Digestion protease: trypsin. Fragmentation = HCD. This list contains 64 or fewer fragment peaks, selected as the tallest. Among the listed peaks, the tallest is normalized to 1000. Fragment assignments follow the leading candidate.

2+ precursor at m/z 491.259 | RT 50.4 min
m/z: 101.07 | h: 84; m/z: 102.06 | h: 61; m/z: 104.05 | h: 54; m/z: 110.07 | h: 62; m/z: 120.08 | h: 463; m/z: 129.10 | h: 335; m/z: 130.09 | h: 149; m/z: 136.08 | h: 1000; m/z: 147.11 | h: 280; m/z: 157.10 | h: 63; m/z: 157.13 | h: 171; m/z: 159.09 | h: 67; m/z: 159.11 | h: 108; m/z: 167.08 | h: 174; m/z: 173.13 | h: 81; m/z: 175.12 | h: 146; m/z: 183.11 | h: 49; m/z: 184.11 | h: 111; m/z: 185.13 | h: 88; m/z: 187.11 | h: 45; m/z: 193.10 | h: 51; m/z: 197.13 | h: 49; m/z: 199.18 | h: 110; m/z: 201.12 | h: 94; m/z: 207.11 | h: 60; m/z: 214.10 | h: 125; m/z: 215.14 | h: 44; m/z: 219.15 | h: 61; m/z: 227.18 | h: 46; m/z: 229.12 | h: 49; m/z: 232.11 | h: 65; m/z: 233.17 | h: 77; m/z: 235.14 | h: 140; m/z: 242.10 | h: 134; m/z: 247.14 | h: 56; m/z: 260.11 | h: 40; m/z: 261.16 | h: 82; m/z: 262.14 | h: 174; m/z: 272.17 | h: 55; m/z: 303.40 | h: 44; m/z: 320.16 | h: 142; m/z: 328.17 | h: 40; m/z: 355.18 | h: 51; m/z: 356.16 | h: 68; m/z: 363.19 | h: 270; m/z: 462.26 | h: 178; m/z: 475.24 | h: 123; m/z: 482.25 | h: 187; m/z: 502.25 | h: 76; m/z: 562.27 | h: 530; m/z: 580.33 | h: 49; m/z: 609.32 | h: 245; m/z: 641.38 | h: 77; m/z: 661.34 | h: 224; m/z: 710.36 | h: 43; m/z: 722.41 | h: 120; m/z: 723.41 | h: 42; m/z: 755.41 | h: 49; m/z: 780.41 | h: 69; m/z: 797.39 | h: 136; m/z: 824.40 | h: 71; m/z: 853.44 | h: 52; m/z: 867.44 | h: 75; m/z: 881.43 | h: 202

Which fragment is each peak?
  147.11 y1
  262.14 y2
  363.19 y3
  462.26 y4
  609.32 y5
  722.41 y6
  260.11 b2
  129.10 y1-H2O
  130.09 y1-NH3
  242.10 b2-H2O
  355.18 b3-H2O
  356.16 b3-NH3
  502.25 b4-H2O
  101.07 a1
  232.11 a2
  482.25 prec-H2O++
  104.05 imm(M)
  120.08 imm(F)

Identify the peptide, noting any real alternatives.
QMIFVTDK
How sure: confident
Next best: none
Probable second peptide in the scan: VGYVSGWGR/2 at m/z 490.75, with b2 157.10, y1 175.12, b3 320.16, y4 475.24, y5 562.27, y6 661.34, y7 824.40, y8 881.43